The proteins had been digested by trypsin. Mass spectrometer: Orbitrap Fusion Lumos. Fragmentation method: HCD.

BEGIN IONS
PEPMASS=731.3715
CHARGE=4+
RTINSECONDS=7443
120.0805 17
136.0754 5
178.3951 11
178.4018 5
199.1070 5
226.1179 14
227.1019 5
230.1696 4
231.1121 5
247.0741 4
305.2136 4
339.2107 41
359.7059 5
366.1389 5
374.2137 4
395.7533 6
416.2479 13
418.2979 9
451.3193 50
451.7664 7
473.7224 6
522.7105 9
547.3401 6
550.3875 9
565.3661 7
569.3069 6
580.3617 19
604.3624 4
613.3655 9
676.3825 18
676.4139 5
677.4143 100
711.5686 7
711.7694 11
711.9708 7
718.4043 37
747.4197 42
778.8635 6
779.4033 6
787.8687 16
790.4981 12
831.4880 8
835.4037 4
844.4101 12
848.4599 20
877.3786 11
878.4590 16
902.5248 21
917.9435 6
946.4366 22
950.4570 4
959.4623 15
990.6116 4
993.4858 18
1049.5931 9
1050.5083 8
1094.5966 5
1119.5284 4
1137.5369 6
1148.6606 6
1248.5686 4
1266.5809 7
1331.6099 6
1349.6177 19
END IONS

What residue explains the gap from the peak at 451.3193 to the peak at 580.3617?
A residue mass of 129.0426, that of glutamate (E), matches the observed gap of 129.0424.

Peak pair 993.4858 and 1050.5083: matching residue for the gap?
The gap equals 57.0225 and corresponds to glycine (G), which has a residue mass of 57.0215.

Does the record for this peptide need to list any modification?
Yes. Modification list: a TMTpro tag on the N-terminus, phosphorylation on T10 and a TMTpro tag on K20.

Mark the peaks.
mz,ion
120.08,imm(F)
199.11,internal PE-CO
226.12,internal PQ
227.10,internal PE
247.07,internal MD
305.21,cleaved tag
339.21,y3++
395.75,y4++
418.30,b1
451.32,y1
547.34,b2
580.36,y2
676.38,b3
677.41,y3
747.42,b4
790.50,y4
878.46,b5
990.61,y6
993.49,b6
1050.51,b7
1119.53,b8-H2O
1137.54,b8
1248.57,b9-H2O
1266.58,b9
1349.62,b10-H3PO4

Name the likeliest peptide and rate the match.
[TMTpro]-IEEAMDGSET[Phospho]PQLFTVLPEK[TMTpro]
Estimated confidence: good

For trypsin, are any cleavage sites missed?
None.